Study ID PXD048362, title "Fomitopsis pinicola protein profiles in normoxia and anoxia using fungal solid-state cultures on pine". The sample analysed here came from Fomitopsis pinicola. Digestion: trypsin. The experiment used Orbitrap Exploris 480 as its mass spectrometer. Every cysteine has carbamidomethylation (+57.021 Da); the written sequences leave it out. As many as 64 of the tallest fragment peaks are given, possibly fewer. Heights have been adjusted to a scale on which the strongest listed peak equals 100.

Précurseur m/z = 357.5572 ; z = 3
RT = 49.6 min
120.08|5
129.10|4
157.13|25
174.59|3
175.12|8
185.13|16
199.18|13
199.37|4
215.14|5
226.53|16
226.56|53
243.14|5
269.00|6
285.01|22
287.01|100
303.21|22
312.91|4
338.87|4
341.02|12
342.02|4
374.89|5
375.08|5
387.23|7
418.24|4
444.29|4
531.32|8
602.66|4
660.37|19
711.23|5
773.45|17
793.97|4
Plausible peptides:
- LALLELDKR - almost certain, 99%
Formula: C48H87N13O14
Precursor error: +0.2 ppm
From protein: Actin cytoskeleton organization protein (FOMPIDRAFT_1031393, S8E167)
Position in protein: 303-311
Observed mass: 1069.650 Da
Residues the ladder does not order: L1-A2
Ions assigned: 157.13 -> a2, 175.12 -> y1, 185.13 -> b2, 303.21 -> y2, 387.23 -> y6 2+, 418.24 -> y3, 531.32 -> y4, 660.37 -> y5, 773.45 -> y6